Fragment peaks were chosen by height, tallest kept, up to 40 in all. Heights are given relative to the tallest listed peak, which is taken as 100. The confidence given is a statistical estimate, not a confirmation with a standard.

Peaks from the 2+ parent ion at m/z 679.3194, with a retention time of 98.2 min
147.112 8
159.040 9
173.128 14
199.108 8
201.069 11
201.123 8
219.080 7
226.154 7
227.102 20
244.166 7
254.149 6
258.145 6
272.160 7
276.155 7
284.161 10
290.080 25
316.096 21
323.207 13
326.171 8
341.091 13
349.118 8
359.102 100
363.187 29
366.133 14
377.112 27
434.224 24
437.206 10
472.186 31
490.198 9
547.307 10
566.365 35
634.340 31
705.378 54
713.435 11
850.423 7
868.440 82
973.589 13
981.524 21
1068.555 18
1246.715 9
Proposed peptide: [Carbamyl]-DMSLYASLASEK - fairly confident
Modifications: carbamylation on the N-terminus; Calculated mass: 1356.6231 Da; Explained intensity: 74%; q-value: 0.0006; Species: Rattus norvegicus; Measured neutral mass: 1356.624 Da
What each peak is: y1+ = 147.112 | b1+ = 159.040 | internal-SL-CO = 173.128 | internal-MS-H2O = 201.069 | internal-SL = 201.123 | internal-MS = 219.080 | internal-ASL-H2O = 254.149 | y2-H2O+ = 258.145 | internal-ASL = 272.160 | y2+ = 276.155 | b2+ = 290.080 | a3+ = 349.118 | b3-H2O+ = 359.102 | y3+ = 363.187 | b3+ = 377.112 | y4+ = 434.224 | b4-H2O+ = 472.186 | b4+ = 490.198 | y5+ = 547.307 | y6+ = 634.340 | y7+ = 705.378 | y8-H2O+ = 850.423 | y8+ = 868.440 | y9+ = 981.524 | y10+ = 1068.555

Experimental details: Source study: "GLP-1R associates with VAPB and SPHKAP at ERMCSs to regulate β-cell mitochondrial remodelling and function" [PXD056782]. This one is from Rattus norvegicus. The peptides come from proteins digested with trypsin. Data were collected with HCD fragmentation on Q Exactive.